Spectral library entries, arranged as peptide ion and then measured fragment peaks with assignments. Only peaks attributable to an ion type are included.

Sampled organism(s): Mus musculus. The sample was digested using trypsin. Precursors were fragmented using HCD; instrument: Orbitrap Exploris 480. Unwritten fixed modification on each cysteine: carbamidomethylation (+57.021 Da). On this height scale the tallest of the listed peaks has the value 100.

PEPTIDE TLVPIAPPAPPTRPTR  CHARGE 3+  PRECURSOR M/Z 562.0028
141.102   1.9 <internal AP-28>; 169.097   1.5 <internal AP>; 175.119   4.2 <y1>
183.149   19.8 <internal PI-28>; 187.144   27.4 <a2>; 197.129   3.1 <b2-18>
211.144   14.2 <internal PI>; 215.139   51.3 <b2>; 266.151   1.3 <internal APP>
282.182   12.4 <internal PIA>; 314.207   6.5 <b3>; 412.741   1.2 <y7(2+)>
448.258   1.7 <y8(2+)>; 457.602   14.7 <y13(3+)>; 490.626   1.7 <y14(3+)>
496.786   11.9 <y9(2+)>; 536.801   6.7 <y10-17(2+)>; 545.312   68.3 <y10(2+)>
580.830   51.7 <y11(2+)>; 637.372   13.6 <y12(2+)>; 677.386   2.2 <y13-17(2+)>
685.899   100.0 <y13(2+)>; 735.434   8.1 <y14(2+)>; 824.469   3.0 <y7>
975.537   1.6 <y9-17>; 992.563   2.8 <y9>; 1072.598   1.3 <y10-17>
1089.616   2.0 <y10>
Est. probability: 99%

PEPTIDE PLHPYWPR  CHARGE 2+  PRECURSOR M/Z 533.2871
110.071   61.9 <Imm-H>; 136.076   4.7 <Imm-Y>; 159.092   2.2 <Imm-W>
175.119   2.9 <y1>; 183.150   7.9 <a2>; 211.145   3.0 <b2>
235.119   3.3 <internal HP>; 251.151   6.7 <internal LH>; 255.145   3.3 <y2-17>
272.172   3.8 <y2>; 320.207   1.2 <a3>; 348.204   18.6 <b3>
359.688   7.7 <y5(2+)>; 428.217   28.6 <y6(2+)>; 441.224   1.7 <y3-17>
447.206   2.4 <internal PYW>; 458.256   2.5 <y3>; 484.763   1.1 <y7(2+)>
621.314   6.6 <y4>; 701.347   1.6 <y5-17>; 718.368   100.0 <y5>
855.427   13.5 <y6>
Est. probability: 99%

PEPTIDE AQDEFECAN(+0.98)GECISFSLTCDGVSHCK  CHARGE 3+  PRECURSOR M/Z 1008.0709
120.081   43.6 <Imm-F>; 133.043   17.4 <Imm-C(cam)>; 183.077   51.4 <b2-17>
200.103   100.0 <b2>; 245.077   33.6 <internal DE>; 277.119   18.9 <internal EF>
298.100   15.3 <b3-17>; 307.143   33.6 <y2>; 315.130   65.0 <b3>
392.146   35.5 <internal DEF>; 416.179   15.3 <a4>; 426.161   17.4 <b4-18>
427.148   15.2 <b4-17>; 444.180   37.5 <b4>; 462.131   13.3 <internal N(+0.98)GEC>
521.186   16.9 <internal DEFE>; 531.234   55.4 <y4>; 532.224   20.5 <y9(2+)>
563.246   15.7 <a5>; 588.758   14.3 <y10(2+)>; 591.238   18.5 <b5>
632.274   22.8 <y11(2+)>; 687.323   63.1 <y6>; 720.281   23.4 <b6>
749.333   23.7 <y13(2+)>; 802.353   27.4 <y7>; 880.312   18.4 <b7>
885.889   13.5 <y15(2+)>; 951.361   19.1 <b8>; 962.385   53.6 <y8>
978.914   56.2 <y17(2+)>; 1036.432   95.1 <y18(2+)>; 1063.431   92.5 <y9>
1071.953   72.3 <y19(2+)>; 1143.443   14.0 <y20-17(2+)>; 1143.949   21.4 <y20-17(2+)+i>
1151.968   65.0 <y20(2+)>; 1176.527   36.2 <y10>; 1207.481   24.6 <y21-18(2+)>
1216.485   53.7 <y21(2+)>; 1252.444   15.1 <b11>; 1263.549   91.8 <y11>
1403.545   19.0 <y24-17(2+)>; 1410.625   40.9 <y12>; 1412.052   41.5 <y24(2+)>
1497.643   92.3 <y13>; 1610.730   14.5 <y14>; 1770.763   14.3 <y15>
Est. probability: 99%